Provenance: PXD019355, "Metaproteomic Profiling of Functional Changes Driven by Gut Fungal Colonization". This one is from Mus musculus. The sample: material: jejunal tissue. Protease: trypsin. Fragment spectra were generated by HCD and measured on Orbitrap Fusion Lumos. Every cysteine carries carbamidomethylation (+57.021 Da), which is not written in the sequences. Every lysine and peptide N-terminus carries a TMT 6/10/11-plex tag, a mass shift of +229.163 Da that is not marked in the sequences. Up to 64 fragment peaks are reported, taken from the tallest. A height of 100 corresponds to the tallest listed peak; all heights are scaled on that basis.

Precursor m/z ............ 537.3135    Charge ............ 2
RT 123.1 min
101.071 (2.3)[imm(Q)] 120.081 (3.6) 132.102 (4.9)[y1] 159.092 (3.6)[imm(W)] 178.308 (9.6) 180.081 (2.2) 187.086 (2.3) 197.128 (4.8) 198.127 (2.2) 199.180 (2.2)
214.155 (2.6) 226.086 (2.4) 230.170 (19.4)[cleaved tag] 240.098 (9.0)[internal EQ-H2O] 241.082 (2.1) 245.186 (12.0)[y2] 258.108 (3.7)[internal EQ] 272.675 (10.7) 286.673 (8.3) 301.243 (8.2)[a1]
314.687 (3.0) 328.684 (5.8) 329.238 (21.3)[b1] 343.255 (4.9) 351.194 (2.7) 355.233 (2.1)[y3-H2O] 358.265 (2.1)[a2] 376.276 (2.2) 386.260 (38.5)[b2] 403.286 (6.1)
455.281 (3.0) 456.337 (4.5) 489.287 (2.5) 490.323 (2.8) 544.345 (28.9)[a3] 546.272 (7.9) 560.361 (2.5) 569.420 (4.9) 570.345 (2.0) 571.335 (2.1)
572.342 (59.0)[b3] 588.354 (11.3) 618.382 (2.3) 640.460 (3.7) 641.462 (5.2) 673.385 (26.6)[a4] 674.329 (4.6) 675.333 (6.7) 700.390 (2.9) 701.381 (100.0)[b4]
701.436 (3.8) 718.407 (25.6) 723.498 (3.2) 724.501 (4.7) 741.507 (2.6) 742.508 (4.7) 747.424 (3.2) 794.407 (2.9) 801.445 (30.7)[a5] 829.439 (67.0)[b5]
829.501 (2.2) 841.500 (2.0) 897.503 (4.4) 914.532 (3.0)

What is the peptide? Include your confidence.
  VGWEQLL (confidence 99%)

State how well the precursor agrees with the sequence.
The theoretical value, m/z 537.3133, yields a relative error of +0.4 ppm.